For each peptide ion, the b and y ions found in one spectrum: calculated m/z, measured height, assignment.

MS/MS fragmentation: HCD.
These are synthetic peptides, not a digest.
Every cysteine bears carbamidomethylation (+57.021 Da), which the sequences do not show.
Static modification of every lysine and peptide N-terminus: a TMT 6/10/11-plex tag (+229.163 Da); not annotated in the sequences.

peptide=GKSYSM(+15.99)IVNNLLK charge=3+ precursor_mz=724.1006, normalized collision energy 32
322.728 5 b2++
366.244 5 b3++
376.276 85 y1
447.776 15 b4++
489.360 100 y2
491.292 22 b5++
564.810 68 b6++
602.444 37 y3
621.352 76 b7++
638.878 56 y9++
670.886 90 b8++
716.487 41 y4
727.908 41 b9++
784.929 39 b10++
830.530 66 y5
841.471 32 b11++
894.545 2 b4
898.013 7 b12++
929.598 24 y6
981.577 2 b5
1042.682 5 y7
1241.696 2 b7
1276.750 2 y9

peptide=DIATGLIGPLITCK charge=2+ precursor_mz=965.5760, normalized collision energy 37
345.197 98 b1
376.276 33 y1
458.281 57 b2
529.318 60 b3
536.306 43 y2
630.366 33 b4
637.354 73 y3
687.387 81 b5
750.438 27 y4
800.472 100 b6
863.522 6 y5
913.556 52 b7
960.575 39 y6
970.577 30 b8
1017.596 87 y7
1067.630 2 b9
1130.681 28 y8
1180.714 9 b10
1243.765 6 y9
1293.798 5 b11
1300.786 13 y10
1394.846 1 b12
1401.834 10 y11
1472.871 8 y12
1585.955 3 y13

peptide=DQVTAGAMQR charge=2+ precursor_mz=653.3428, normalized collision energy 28
175.119 88 y1
303.178 18 y2
345.197 100 b1
473.256 43 b2
562.277 21 y5
572.324 62 b3
633.314 19 y6
673.372 32 b4
734.361 68 y7
744.409 27 b5
801.430 30 b6
833.430 41 y8
872.468 87 b7
961.488 80 y9
1003.508 65 b8
1131.567 45 b9

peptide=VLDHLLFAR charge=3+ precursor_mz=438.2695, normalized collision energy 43
175.119 32 y1
246.156 6 y2
329.239 31 b1
347.708 7 b4++
393.224 14 y3
442.323 19 b2
506.309 25 y4
557.350 100 b3
619.393 10 y5
694.409 5 b4
756.452 2 y6

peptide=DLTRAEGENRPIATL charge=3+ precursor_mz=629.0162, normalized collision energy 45
132.102 27 y1
233.150 37 y2
304.187 1 y3
345.197 100 b1
358.219 32 b4++
393.737 7 b5++
458.281 60 b2
486.769 17 b7++
551.291 41 b8++
559.329 21 b3
585.809 4 y11++
608.312 32 b9++
663.860 48 y12++
670.425 6 y6
686.363 1 b10++
714.384 9 y13++
734.889 2 b11++
770.926 7 y14++
784.468 10 y7
913.510 1 y8
970.532 13 y9
1099.574 4 y10
1101.574 2 b8
1170.611 10 y11
1215.617 3 b9

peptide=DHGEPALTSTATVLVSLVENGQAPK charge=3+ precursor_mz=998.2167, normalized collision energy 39
376.276 24 y1
383.190 5 b5++
418.709 20 b6++
473.328 100 y2
475.251 16 b7++
482.256 7 b2
525.775 18 b8++
539.278 5 b3
544.366 23 y3
569.291 6 b9++
619.814 7 b10++
655.333 4 b11++
668.320 31 b4
672.424 4 y4
705.857 13 b12++
729.446 11 y5
811.933 9 b14++
836.410 9 b6
843.489 12 y6
949.494 14 b7
972.531 12 y7
1050.542 7 b8
1071.600 12 y8
1271.716 7 y10
1309.659 6 b11